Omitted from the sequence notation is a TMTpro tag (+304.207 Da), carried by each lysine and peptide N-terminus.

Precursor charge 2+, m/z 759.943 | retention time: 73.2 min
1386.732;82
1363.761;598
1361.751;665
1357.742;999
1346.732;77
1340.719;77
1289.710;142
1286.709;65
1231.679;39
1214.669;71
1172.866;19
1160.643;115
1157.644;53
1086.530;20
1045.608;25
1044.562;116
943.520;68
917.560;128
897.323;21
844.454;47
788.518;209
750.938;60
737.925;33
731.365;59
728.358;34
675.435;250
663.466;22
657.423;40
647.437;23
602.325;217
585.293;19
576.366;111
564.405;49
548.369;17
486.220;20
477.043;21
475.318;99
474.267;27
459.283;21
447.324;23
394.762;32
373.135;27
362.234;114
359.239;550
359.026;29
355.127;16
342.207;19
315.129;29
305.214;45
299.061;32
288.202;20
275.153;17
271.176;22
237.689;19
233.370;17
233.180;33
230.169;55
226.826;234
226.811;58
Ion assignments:
y2-17	271.176
y2	288.202
whole tag	305.214
QDA internal	315.129
EQD-18 internal	355.127
y3	359.239
b1	362.234
EQD internal	373.135
a2	447.324
y4	474.267
b2	475.318
IEQD internal	486.220
a3	548.369
b3	576.366
y5-17	585.293
y5	602.325
a4	647.437
b4-18	657.423
b4	675.435
y6	731.365
precursor-18^2+	750.938
b5	788.518
y7	844.454
b6	917.560
y8	943.520
y9	1044.562
b7	1045.608
y10	1157.644
b8	1160.643
b9	1231.679
Plausible peptides: {"GLTVIEQDALR": "almost certain, 99%"}
Monoisotopic mass: 1517.8738 Da
Protein match: Ribosomal RNA small subunit methyltransferase A (rsmA, Q6MQ47)
Residues: 87-97

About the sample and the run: The sample is from Bdellovibrio bacteriovorus HD100. The sample: strain: HD100 and K-12 MG1655; material: cell pellet; genotype: wild type; medium: Ca/HEPES buffer. The proteins had been digested by trypsin. Spectra from Orbitrap Fusion Lumos.